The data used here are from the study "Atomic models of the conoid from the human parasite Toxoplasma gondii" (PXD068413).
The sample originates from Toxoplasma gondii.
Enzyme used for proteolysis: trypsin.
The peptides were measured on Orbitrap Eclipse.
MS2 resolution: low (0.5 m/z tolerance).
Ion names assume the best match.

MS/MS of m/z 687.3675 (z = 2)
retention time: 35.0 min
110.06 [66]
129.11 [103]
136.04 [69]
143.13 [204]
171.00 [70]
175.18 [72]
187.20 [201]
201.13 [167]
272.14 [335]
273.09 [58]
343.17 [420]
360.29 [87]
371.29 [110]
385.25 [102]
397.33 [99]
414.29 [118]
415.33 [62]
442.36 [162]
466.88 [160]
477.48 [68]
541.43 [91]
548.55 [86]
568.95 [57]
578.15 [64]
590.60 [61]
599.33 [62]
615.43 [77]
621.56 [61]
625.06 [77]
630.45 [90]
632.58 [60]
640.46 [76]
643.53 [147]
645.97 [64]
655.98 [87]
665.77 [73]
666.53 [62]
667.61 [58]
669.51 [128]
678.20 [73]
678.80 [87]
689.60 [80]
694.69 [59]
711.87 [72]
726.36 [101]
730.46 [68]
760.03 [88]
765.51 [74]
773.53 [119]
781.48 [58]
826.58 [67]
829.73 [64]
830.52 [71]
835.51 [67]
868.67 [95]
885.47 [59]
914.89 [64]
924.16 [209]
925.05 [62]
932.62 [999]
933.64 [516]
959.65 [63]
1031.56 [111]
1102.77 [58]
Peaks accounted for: y9 at 835.51, y10 +P at 932.62, y10²⁺ at 466.88, y11 +V at 1031.56, y12 +A at 1102.77, b2 +AA at 143.13, b3 +E at 272.14, b4 +A at 343.17, b5 +V at 442.36, b9 at 826.58, y1-H2O at 129.11, y2-NH3 at 187.20, y7-NH3 at 630.45, y8-H2O at 730.46, a5 at 414.29, a10 at 885.47, y10 M+1 at 933.64
Call: AAEAVPSTVSSVAGK, probability 0.90
Calculated monoisotopic mass: 1372.7198 Da
Error: +0.5 ppm
Share of listed intensity explained: 49%
Protein match: Uncharacterized protein (TGME49_309920, S8ES55)
Organism: Toxoplasma gondii
Observed mass: 1372.720 Da
Order taken from the database: S7-V9, S10-K15